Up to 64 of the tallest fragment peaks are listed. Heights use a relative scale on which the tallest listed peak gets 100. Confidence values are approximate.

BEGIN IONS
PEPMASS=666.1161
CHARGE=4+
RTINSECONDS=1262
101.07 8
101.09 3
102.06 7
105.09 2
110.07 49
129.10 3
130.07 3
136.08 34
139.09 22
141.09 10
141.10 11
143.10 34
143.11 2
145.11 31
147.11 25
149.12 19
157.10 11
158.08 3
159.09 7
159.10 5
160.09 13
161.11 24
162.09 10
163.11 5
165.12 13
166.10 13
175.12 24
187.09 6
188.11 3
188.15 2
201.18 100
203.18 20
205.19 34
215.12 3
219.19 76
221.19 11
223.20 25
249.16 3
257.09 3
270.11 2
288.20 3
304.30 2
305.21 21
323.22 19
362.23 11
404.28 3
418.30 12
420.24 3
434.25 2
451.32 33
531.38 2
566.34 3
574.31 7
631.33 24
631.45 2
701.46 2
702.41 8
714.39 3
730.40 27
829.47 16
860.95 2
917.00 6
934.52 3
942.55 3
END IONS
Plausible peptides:
* (+304.21)-GPDGVVLYELHSRPEQEK(+304.21) (secure)
Chemical formula: C104[13C]14H189N31[15N]2O36; Mass error: -1.1 ppm; Intensity explained: 29%; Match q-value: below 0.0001; Observed mass: 2660.435 Da; Stretches of unproven order: P2-D3, Y8-E9, L10-R13, P14-E17
Matched peaks: [(451.32, "y1"), (934.52, "y5"), (714.39, "y9^2"), (917.00, "y12^2"), (362.23, "b1"), (574.31, "b3"), (631.33, "b4"), (730.40, "b5"), (829.47, "b6"), (942.55, "b7"), (702.41, "a5"), (270.11, "PDG internal"), (101.07, "imm Q"), (102.06, "imm E"), (110.07, "imm H"), (136.08, "imm Y"), (305.21, "whole tag")]

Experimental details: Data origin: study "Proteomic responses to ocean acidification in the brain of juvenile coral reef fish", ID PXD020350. Source organism: Acanthochromis polyacanthus. The sample: material: whole brain; time: juvenile, 5 weeks old; extract: protein, tryptic peptides, SCX fractionated; mixed channels: control and elevated CO2 (short-term, long-term, inter-generational) for sensitive and tolerant parental phenotypes. Proteolysis: trypsin. The experiment used Q Exactive HF as its mass spectrometer.